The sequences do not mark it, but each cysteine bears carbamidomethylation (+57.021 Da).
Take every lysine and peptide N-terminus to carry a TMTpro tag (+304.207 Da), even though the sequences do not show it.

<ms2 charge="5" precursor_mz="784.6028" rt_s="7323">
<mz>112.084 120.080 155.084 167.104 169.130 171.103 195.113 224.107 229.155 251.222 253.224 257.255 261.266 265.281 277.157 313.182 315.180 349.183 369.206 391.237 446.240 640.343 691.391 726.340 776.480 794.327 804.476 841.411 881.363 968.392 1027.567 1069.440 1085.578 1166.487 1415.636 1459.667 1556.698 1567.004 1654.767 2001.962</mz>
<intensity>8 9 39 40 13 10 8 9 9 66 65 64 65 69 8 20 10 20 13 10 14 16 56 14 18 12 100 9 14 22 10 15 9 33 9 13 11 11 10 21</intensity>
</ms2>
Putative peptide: ELSGLPSGPSVGSGPPPPPPGPPPPPVPTSSGSDDSASR
Match probability: 0.90
Elemental formula: C165[13C]7H269N43[15N]2O59 | Calculated mass: 3917.9608 Da | Precursor mass error: +4.3 ppm | Intensity explained: 37% | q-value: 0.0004 | Protein match: Adenylyl cyclase-associated protein (Cap1, G3HN88) | Taxon: Cricetulus griseus | Measured neutral mass: 3917.978 Da | Order taken from the database: E1-G4, P6-P18, P19-P23, P25-V27, G32-R39
Labelled peaks:
315.180,y3-H2O
391.237,PPPV internal
446.240,PPPPG internal
691.391,b4
776.480,a5
794.327,y8
804.476,b5
881.363,y9
968.392,y10
1027.567,b8-H2O
1069.440,y11
1166.487,y12
1459.667,y15
1556.698,y16
2001.962,y21

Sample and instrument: The analysed material came from Cricetulus griseus. Sample details: run type: fraction series; strain: CHO-K1 GS; material: cells; extract: tryptic peptides, high pH reversed-phase fraction; fraction: fraction 3. Enzyme: trypsin. MS instrument: timsTOF Pro.